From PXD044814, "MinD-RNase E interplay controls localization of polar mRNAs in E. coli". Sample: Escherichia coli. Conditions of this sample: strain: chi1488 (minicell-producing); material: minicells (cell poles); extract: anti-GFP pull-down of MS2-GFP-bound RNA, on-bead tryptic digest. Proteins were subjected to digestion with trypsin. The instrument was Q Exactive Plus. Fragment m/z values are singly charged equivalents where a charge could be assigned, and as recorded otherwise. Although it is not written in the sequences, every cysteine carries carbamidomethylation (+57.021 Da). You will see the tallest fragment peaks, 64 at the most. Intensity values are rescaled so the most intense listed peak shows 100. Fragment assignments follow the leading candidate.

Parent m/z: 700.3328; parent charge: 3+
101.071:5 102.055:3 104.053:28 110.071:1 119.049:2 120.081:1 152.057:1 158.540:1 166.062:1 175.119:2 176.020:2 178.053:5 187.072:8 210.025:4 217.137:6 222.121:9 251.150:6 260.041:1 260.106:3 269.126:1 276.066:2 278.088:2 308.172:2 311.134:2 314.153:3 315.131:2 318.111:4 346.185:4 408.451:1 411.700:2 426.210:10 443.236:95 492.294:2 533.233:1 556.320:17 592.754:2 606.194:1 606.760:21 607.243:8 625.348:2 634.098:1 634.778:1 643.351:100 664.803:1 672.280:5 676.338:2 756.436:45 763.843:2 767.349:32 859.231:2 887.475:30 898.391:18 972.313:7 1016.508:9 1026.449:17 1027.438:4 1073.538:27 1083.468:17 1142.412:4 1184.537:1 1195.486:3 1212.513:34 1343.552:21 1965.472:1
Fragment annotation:
y1: 175.119
y3: 346.185
y4: 443.236
y4++: 222.121
y5: 556.320
y6: 643.351
y7: 756.436
y8: 887.475
y10: 1073.538
b2: 251.150
b3: 308.172
b5: 492.294
b7: 767.349
b8: 898.391
b9: 1026.449
b10: 1083.468
b11: 1212.513
b11++: 606.760
b12: 1343.552
b12++: 672.280
y4-NH3: 426.210
b10-H2O++: 533.233
b11-NH3: 1195.486
int. AD: 187.072
int. MQ: 260.106
int. PGN: 269.126
int. DC: 276.066
int. QGE: 315.131
int. GEM: 318.111
imm(Q): 101.071
imm(E): 102.055
imm(M): 104.053
imm(H): 110.071
ID: IHGLADCMQGEMISLPGNR
Posterior probability: 99%
Competing matches: none
Mass error: +0.4 ppm | Share of listed intensity explained: 87% | Bond coverage: 14 of 18 | Protein match: ATP synthase subunit alpha (atpA, P0ABB2) | Protein positions: 41-59 | Organism: Escherichia coli | Measured neutral mass: 2097.977 Da